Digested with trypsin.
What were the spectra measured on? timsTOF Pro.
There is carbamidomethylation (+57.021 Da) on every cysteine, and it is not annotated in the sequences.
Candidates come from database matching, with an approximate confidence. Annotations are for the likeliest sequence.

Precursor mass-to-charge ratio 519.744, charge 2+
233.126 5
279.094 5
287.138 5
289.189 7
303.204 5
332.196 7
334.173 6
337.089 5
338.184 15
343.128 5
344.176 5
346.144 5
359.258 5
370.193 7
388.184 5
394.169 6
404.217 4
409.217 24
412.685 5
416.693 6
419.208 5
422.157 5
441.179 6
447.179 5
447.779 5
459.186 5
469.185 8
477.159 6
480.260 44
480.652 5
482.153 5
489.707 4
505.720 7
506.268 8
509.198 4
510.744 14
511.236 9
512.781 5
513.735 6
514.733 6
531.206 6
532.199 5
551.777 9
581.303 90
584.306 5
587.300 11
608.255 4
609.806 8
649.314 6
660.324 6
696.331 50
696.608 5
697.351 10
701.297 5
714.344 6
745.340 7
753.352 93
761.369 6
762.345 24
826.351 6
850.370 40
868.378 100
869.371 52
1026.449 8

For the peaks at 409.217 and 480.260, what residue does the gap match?
Gap 71.043: alanine (A), residue mass 71.037.

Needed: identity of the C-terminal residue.
Arginine, i.e. R.

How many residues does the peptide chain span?
The peptide has 10 residues.

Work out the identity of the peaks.
338.184 is y2, 409.217 is y3, 480.260 is y4, 581.303 is y5, 696.331 is y6, 753.352 is y7, 868.378 is y8, 701.297 is b8, 850.370 is y8-H2O, 510.744 is prec-H2O^2, 511.236 is prec-NH3^2

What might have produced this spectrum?
GLDGDTAAYR
Confidence in the match: very high, 99%